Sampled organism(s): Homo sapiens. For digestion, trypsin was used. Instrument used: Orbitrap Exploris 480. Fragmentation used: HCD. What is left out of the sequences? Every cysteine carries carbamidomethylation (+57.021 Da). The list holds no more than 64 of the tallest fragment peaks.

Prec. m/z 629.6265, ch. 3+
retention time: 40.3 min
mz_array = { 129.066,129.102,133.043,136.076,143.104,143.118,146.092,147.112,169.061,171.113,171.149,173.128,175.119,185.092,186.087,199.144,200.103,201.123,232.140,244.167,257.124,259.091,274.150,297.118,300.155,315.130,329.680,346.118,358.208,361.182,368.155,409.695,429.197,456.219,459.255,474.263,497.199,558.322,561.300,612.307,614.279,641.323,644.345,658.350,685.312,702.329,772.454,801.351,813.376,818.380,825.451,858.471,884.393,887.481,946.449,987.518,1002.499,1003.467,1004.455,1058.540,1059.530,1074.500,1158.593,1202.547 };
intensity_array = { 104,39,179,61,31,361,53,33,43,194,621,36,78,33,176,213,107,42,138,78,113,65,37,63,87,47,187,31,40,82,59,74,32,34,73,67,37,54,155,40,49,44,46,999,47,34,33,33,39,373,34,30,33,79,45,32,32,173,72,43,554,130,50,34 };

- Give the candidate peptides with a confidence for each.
  GLEEGQAQAGQCPSLEGR
P(correct): 99%

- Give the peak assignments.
  internal AG at 129.066 | imm C(cam) at 133.043 | a2 at 143.118 | b2 at 171.113 | internal SL-CO at 173.128 | y1 at 175.119 | internal PS at 185.092 | internal GQ at 186.087 | internal QA at 200.103 | internal SL at 201.123 | y2 at 232.140 | internal GQA at 257.124 | internal EE at 259.091 | internal EGQ-H2O at 297.118 | b3 at 300.155 | internal EGQ at 315.130 | y6(2+) at 329.680 | internal GQC at 346.118 | y3 at 361.182 | y7(2+) at 409.695 | b4 at 429.197 | y4 at 474.263 | y5 at 561.300 | b6 at 614.279 | y6-NH3 at 641.323 | y6 at 658.350 | b7 at 685.312 | y7-NH3 at 801.351 | b8 at 813.376 | y7 at 818.380 | y8 at 946.449 | y9 at 1003.467 | y10 at 1074.500 | y11 at 1202.547

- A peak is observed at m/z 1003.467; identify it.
  The ion y9 accounts for m/z 1003.467: the last 9 residues (GQCPSLEGR), charge 1+.

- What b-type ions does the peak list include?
  b2, b3, b4, b6, b7 and b8.

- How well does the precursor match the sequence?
  Calc. m/z 629.6269, error -0.6 ppm.

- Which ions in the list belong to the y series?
  y1, y2, y3, y4, y5, y6, y7, y8, y9, y10 and y11.